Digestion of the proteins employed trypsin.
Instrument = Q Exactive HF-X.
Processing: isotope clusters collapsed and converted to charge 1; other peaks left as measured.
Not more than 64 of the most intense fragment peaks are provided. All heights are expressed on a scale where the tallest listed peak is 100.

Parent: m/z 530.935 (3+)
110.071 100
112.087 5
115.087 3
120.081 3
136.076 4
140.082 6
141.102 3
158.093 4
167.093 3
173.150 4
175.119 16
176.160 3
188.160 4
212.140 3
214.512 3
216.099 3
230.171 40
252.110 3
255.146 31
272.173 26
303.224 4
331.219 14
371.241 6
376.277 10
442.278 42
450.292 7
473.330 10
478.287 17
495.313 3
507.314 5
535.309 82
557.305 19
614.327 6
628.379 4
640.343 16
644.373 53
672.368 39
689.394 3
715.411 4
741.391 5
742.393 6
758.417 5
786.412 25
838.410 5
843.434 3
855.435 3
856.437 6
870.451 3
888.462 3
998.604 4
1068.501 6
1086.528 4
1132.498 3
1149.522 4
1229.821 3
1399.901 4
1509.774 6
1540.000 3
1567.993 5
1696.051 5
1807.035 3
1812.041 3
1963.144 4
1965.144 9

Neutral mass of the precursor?
The m/z less the proton mass (1.00728), all multiplied by 3, is 1589.783 Da.

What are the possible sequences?
(tmt)-TFGHNTM(ox)DAVPR
How sure: 0.99

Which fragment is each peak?
- y1, 175.12
- y2, 272.17
- y3, 371.24
- y4, 442.28
- y5, 557.31
- b1, 331.22
- b2, 478.29
- b3, 535.31
- b4, 672.37
- b5, 786.41
- b8, 1149.52
- y1-17, 158.09
- y2-17, 255.15
- y6-64, 640.34
- y7-64, 741.39
- y8-64, 855.44
- b8-17, 1132.50
- a1, 303.22
- a2, 450.29
- a3, 507.31
- a4, 644.37
- a5, 758.42
- internal NT, 216.10
- internal HN, 252.11
- immonium H, 110.07
- immonium R-17, 112.09
- immonium F, 120.08
- tag ion, 230.17

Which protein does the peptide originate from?
Solute carrier family 12 member 2 (SLC12A2, P55011), residues 212 to 223.